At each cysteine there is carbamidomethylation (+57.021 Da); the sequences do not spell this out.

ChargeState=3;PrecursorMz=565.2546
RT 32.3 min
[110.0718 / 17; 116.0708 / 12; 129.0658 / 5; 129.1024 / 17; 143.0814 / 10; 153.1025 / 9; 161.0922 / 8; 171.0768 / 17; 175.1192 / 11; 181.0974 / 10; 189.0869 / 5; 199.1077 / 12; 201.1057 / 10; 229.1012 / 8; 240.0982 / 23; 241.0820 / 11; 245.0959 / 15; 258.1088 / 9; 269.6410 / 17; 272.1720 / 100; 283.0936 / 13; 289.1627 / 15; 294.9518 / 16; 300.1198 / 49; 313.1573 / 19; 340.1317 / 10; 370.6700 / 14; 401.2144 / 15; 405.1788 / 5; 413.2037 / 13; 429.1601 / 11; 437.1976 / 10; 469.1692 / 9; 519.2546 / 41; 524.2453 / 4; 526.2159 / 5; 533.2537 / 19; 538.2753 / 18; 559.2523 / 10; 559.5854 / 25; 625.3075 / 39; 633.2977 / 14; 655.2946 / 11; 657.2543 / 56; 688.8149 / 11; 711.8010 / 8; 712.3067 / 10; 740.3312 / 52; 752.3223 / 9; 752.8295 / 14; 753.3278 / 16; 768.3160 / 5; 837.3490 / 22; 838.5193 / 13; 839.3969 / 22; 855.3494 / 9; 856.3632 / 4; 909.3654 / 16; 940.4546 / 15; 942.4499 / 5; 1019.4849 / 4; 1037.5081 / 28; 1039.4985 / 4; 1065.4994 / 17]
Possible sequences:
  (ac)-EQEPMPTVDSHEPR, probability 0.99
Mass error: +0.4 ppm | Intensity explained: 73% | Bonds covered: 12 of 13 | Protein: Jupiter microtubule associated homolog 2 (JPT2, Q9H910) | Organism: Homo sapiens | Neutral mass: 1692.742 Da
Peak labels: 110.0718 is imm(H); 175.1192 is y1; 181.0974 is int. PT-18; 199.1077 is int. PT; 201.1057 is int. PM-28; 229.1012 is int. PM; 240.0982 is int. QE-18; 258.1088 is int. QE; 269.6410 is y4^2; 272.1720 is y2; 283.0936 is b2-17; 300.1198 is b2; 313.1573 is y5^2; 370.6700 is y6^2; 401.2144 is y3; 413.2037 is int. PTVD; 429.1601 is b3; 469.1692 is int. DSHE; 519.2546 is y9^2; 526.2159 is b4; 538.2753 is y4; 559.2523 is parent-18^3; 559.5854 is parent-17^3; 625.3075 is y5; 633.2977 is y11^2; 657.2543 is b5; 688.8149 is y12-18^2; 711.8010 is b12^2; 712.3067 is b12^2 M+1; 740.3312 is y6; 753.3278 is y13-17^2; 837.3490 is b7-18; 839.3969 is y7; 855.3494 is b7; 940.4546 is y8; 1019.4849 is y9-18; 1037.5081 is y9

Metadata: Derived from Homo sapiens. Enzyme used for proteolysis: trypsin. Which fragmentation method? HCD.